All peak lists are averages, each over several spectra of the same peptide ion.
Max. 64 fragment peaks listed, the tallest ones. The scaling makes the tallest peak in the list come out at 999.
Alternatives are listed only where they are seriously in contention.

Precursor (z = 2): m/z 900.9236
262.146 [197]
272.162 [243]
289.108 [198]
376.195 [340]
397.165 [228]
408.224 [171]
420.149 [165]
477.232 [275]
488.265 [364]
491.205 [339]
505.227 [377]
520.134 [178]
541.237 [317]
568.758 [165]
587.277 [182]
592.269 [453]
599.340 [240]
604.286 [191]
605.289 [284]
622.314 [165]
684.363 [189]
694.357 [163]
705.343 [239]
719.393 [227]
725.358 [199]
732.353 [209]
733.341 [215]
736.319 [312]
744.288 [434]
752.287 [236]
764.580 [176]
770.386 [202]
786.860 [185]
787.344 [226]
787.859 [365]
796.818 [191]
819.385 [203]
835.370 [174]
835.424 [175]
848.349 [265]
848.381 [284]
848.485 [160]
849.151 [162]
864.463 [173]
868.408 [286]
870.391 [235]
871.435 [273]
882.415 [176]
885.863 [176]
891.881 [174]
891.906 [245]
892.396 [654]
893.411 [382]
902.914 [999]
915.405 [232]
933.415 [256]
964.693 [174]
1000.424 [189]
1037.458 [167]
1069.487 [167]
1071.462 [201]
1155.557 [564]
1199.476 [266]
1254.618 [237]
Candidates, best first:
#1 VEFDLQSNYIN[+0.9840]TNSR, high
#2 VEFDLQSNYINTN[+0.9840]SR, very low
Modified residues: deamidation on N11
Chemical formula: C77H117N21O29
Intensity explained: 29%
Backbone bonds with an ion: 11 of 14
Marked peaks (top candidate):
* 262.146 = y2
* 477.232 = y4
* 592.269 = y5
* 705.343 = y6
* 868.408 = y7
* 1069.487 = y9
* 786.860 = y13²⁺
* 376.195 = b3
* 491.205 = b4
* 604.286 = b5
* 732.353 = b6
* 819.385 = b7
* 933.415 = b8
* 915.405 = b8-H2O
* 891.906 = prec-H2O²⁺
* 892.396 = prec-NH3²⁺
* 505.227 = internal EFDL

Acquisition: Sample organism: Zea mays. Fragmentation method: CID.